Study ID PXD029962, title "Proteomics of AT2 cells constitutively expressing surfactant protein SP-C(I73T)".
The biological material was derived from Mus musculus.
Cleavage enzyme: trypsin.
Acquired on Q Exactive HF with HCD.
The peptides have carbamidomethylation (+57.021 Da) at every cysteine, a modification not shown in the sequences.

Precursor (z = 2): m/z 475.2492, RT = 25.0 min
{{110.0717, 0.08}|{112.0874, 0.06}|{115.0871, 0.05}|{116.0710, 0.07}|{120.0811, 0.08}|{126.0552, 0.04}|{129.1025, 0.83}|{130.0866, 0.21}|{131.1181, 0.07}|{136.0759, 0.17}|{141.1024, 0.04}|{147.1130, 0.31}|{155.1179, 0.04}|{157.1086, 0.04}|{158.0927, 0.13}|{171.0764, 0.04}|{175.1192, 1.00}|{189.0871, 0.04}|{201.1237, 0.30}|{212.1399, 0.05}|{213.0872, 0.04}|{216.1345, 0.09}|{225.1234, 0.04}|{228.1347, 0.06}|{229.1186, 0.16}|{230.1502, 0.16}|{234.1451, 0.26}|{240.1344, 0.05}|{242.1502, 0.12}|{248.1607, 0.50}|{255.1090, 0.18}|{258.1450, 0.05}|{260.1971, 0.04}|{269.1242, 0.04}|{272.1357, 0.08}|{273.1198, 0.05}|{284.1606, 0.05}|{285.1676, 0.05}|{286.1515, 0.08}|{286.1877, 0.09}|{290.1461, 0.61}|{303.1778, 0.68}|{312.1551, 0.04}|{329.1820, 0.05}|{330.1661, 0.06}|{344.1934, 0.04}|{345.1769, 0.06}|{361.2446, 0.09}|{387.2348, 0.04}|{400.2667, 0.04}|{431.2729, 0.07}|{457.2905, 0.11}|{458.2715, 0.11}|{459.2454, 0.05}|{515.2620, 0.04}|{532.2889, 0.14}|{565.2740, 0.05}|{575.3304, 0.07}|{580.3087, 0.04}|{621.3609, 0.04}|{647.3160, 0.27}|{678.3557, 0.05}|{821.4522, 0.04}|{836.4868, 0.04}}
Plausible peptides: {"DRLFDQR": "99%"}
Chemical formula: C40H64N14O13
Theoretical neutral mass: 948.4777 Da
Error: +6.4 ppm
Explained intensity: 34%
Bonds covered: 5 of 6
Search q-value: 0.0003
Source protein: Peptidyl-prolyl cis-trans isomerase FKBP4 (Fkbp4, P30416)
Location: 180-186
Annotated peaks:
  112.09 imm(R-17)
  120.08 imm(F)
  157.11 y1-18
  158.09 y1-17
  175.12 y1
  255.11 b2-17
  272.14 b2
  285.17 y2-18
  286.15 y2-17
  303.18 y2
  515.26 b4-17
  532.29 b4
  565.27 y4
  647.32 b5
  678.36 y5